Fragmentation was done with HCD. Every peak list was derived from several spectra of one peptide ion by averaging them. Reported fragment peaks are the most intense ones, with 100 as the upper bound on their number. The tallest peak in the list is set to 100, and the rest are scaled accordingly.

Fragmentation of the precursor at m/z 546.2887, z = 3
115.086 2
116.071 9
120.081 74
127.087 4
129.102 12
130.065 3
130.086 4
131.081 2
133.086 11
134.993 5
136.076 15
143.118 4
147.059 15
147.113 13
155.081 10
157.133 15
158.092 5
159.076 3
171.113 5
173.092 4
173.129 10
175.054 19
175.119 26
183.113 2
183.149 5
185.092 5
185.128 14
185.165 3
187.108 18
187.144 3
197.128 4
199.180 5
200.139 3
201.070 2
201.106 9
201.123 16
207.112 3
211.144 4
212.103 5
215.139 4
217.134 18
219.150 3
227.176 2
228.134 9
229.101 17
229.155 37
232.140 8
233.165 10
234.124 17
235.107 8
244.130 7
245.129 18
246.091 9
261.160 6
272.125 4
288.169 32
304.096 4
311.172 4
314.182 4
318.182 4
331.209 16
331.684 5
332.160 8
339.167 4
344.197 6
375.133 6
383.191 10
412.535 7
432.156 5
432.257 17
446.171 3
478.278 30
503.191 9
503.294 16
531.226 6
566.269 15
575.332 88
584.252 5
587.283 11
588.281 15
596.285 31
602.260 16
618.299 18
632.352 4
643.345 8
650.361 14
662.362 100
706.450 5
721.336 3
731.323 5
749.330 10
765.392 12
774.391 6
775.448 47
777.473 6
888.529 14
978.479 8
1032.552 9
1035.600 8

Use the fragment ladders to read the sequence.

The neutral mass of the precursor (m/z 546.2887, 3+) is 1635.844 Da.

y series read C-terminus first; origin at water plus a proton (19.018):
y1 175.119: +156.101 = R
y2 232.140: +57.021 = G
y3 331.209: +99.069 = V
y4 478.278: +147.069 = F
y5 575.332: +97.054 = P
y6 662.362: +87.030 = S
y7 775.448: +113.086 = L/I
y8 888.529: +113.081 = L/I
y9 1035.600: +147.071 = F
Intact peptide (MH+) less the final y ion: 601.25 = a gap (residues unknown)

The b series goes from the N-terminus, and its starting value is a proton (1.007):
b2 175.054: +174.047 = a gap that could be A + C, or S + S
b3 246.091: +71.037 = A
b4 375.133: +129.042 = E
b5 446.171: +71.038 = A
b6 503.191: +57.020 = G
b7 602.260: +99.069 = V
b8 749.330: +147.070 = F

So far the sequence reads (174.047 Da)AEAGVFLLSPFVGR, with masses in place of the unread parts. L = Leu or Ile.

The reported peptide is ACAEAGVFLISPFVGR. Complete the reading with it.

Gap 174.047 -> AC (174.046)
Peptide mass: 1635.844 Da (calculated).

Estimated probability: 99%
Fragment matches: y1 (175.119); y2 (232.140); y3 (331.209); y4 (478.278); y5 (575.332); y5(2+) (288.169); y6 (662.362); y6(2+) (331.684); y7 (775.448); y8 (888.529); y9 (1035.600); b2 (175.054); b3 (246.091); b4 (375.133); b5 (446.171); b6 (503.191); b7 (602.260); b8 (749.330); y1-NH3 (158.092); y3-NH3 (314.182); b7-H2O (584.252); b8-H2O (731.323); a2 (147.059); a8 (721.336); int(IS-CO) (173.129); int(IS-H2O) (183.113); int(SP) (185.092); int(LI-CO) (199.180); int(IS) (201.123); int(PF-CO) (217.134); int(LI) (227.176); int(AGV) (228.134); int(FL-CO) (233.165); int(PF) (245.129); int(FL) (261.160); int(AEA) (272.125); int(CAE) (304.096); int(SPF) (332.160); int(PFV) (344.197); Imm-F (120.081)